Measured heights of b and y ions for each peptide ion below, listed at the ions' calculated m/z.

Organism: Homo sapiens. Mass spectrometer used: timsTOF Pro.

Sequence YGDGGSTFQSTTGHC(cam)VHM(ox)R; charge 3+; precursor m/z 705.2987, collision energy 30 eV
221.092 <43> b2
322.154 <18> y2
336.119 <34> b3
393.140 <31> b4
428.189 <43> y6^2
450.162 <77> b5
456.700 <29> y7^2
459.213 <29> y3
507.224 <40> y8^2
537.194 <31> b6
557.748 <16> y9^2
558.282 <33> y4
601.264 <31> y10^2
638.242 <4> b7
665.293 <61> y11^2
698.792 <42> b14^2
718.312 <20> y5
738.827 <48> y12^2
785.310 <22> b8
789.351 <100> y13^2
828.341 <34> b16^2
832.867 <24> y14^2
855.371 <23> y6
861.378 <31> y15^2
889.888 <72> y16^2
896.871 <31> b17^2
912.393 <32> y7
913.369 <19> b9
947.402 <57> y17^2
970.389 <16> b18^2
975.913 <98> y18^2
1000.401 <17> b10
1013.440 <19> y8
1114.488 <3> y9
1201.520 <32> y10
1202.496 <4> b12

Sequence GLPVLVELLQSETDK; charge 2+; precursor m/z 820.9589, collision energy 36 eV
268.166 <62> b3
363.187 <45> y3
367.234 <67> b4
480.318 <85> b5
579.262 <87> y5
579.386 <100> b6
707.321 <86> y6
708.429 <22> b7
820.405 <57> y7
821.513 <26> b8
933.489 <51> y8
934.597 <38> b9
1062.531 <79> y9
1161.600 <35> y10
1274.684 <46> y11
1373.752 <98> y12

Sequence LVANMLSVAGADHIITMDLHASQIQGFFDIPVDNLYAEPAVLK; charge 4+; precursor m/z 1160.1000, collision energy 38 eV
398.240 <32> b4
527.355 <45> y5
656.398 <100> y6
714.890 <59> y13^2
727.435 <60> y7
771.432 <90> y14^2
890.498 <56> y8
1117.625 <79> y10
1142.587 <94> b12
1232.642 <27> y22^2

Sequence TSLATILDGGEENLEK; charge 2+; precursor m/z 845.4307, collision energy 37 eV
302.171 <57> b3
474.256 <100> b5
503.282 <70> y4
587.340 <56> b6
700.424 <37> b7
761.368 <24> y6
815.451 <61> b8
818.389 <33> y7
872.472 <30> b9
875.411 <69> y8
929.494 <27> b10
990.437 <71> y9
1058.536 <6> b11
1103.521 <58> y10

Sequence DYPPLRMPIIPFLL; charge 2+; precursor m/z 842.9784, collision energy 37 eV
245.186 <67> y2
489.307 <91> y4
602.391 <100> y5
873.429 <58> b7
1083.566 <24> b9
1196.650 <35> b10

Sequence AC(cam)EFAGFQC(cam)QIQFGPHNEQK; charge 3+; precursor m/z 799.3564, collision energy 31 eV
232.075 <39> b2
361.118 <62> b3
404.214 <15> y3
405.199 <36> y7^2
478.733 <32> y8^2
508.186 <97> b4
518.257 <21> y4
542.762 <67> y9^2
579.223 <44> b5
599.304 <47> y10^2
636.245 <41> b6
655.316 <28> y5
663.333 <17> y11^2
743.349 <36> y12^2
752.369 <29> y6
783.313 <66> b7
807.378 <47> y13^2
809.390 <27> y7
880.912 <28> y14^2
909.423 <94> y15^2
911.372 <36> b8
944.942 <100> y16^2
956.458 <33> y8
1018.476 <32> y17^2
1061.449 <48> b18^2
1071.402 <18> b9
1082.997 <64> y18^2
1084.517 <19> y9
1197.601 <9> y10
1199.461 <15> b10
1312.545 <24> b11
1485.690 <11> y12

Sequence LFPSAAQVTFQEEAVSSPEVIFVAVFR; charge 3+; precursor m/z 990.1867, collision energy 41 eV
322.187 <57> y2
587.319 <58> b6
588.842 <37> y10^2
591.361 <31> y5
715.377 <100> b7
738.430 <27> y6
814.446 <45> b8
1176.678 <29> y10
1191.621 <40> y21^2
1263.710 <11> y11

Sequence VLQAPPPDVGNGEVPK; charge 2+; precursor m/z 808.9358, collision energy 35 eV
341.218 <48> b3
412.255 <100> b4
509.308 <42> b5
606.361 <59> b6
917.509 <49> b9
1011.511 <30> y10
1108.563 <46> y11
1205.616 <62> y12
1276.653 <14> y13